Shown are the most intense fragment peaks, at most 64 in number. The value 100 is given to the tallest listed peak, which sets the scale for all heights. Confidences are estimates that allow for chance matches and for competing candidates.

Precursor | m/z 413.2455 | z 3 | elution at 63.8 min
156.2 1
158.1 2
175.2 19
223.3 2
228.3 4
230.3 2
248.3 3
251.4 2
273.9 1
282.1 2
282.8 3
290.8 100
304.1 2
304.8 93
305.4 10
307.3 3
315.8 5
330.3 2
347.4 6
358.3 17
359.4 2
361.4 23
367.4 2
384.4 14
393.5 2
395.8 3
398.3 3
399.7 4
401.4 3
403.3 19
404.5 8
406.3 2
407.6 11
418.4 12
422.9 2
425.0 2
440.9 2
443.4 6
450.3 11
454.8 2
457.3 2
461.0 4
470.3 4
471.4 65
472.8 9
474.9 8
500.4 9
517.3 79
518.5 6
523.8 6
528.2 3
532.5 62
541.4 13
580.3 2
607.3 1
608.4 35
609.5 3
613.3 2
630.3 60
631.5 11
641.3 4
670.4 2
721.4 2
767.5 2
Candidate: [TMT6plex]-QIHLNIDR, 0.99
Elemental formula: C51[13C]4H93N16[15N]O15 | Calculated mass: 1236.7142 Da | Precursor error: +0.4 ppm | Intensity explained: 69% | Bonds covered: 7 of 7 | Protein: RNA-binding protein Y14 (PAPYR_4003, A0ABQ8UN98) | Location: 79-86 | Organism: Paratrimastix pyriformis
Peaks accounted for: 175.2: y1 | 304.8: b3++ | 315.8: y5++ | 358.3: b1 | 359.4: b1 iso1 | 361.4: b4++ | 384.4: y6++ | 403.3: y3 | 407.6: precursor-H2O+++ | 418.4: b5++ | 443.4: a2 | 471.4: b2 | 474.9: b6++ | 517.3: y4 | 518.5: y4 iso1 | 532.5: b7++ | 580.3: a3 | 608.4: b3 | 609.5: b3 iso1 | 630.3: y5 | 631.5: y5 iso1 | 767.5: y6

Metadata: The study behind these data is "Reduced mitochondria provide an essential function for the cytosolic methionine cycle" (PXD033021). The sample derives from Paratrimastix pyriformis. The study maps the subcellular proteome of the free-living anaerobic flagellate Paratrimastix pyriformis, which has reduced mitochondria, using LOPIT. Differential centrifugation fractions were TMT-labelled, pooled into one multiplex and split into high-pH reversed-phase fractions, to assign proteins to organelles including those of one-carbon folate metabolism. Sample details: material: cells; tmt channels: differential centrifugation subcellular fractions (LOPIT). The peptides come from proteins digested with trypsin. Note that the data were acquired on Orbitrap Fusion with CID fragmentation. Fragment m/z values are accurate only to about 0.5.